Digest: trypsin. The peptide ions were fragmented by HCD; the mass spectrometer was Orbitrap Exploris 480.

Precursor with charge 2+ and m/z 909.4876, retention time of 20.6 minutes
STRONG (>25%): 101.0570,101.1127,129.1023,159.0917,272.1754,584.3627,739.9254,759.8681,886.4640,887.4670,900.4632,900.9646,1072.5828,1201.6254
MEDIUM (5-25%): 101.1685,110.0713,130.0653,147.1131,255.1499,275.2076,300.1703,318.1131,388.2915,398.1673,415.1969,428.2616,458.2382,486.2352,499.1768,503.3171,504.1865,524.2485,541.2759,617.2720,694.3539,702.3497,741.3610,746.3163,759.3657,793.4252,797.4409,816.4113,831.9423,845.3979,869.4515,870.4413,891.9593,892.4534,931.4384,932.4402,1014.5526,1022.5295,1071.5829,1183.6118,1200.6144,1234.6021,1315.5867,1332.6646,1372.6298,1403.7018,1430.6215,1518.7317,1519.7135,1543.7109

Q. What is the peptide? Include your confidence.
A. HSDLAGLVTQPDRPVGR
Match probability: 99%
Runners-up: none

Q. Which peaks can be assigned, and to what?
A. 110.07: Imm-H; 428.26: y4; 524.25: b5; 584.36: y5; 694.35: b7; 739.93: y14^2; 793.43: b8; 797.44: y15^2; 831.94: y16-H2O^2; 900.96: prec-NH3^2; 1022.53: b10; 1234.60: b12
Further peaks fit a co-eluting peptide: WLDAMEGKPGNDDLKK (2+), giving 147.11: y1; 275.21: y2; 300.17: b2; 388.29: y3; 415.20: b3; 486.24: b4; 503.32: y4; 617.27: b5; 746.32: b6; 886.46: y8; 931.44: b8; 1071.58: y10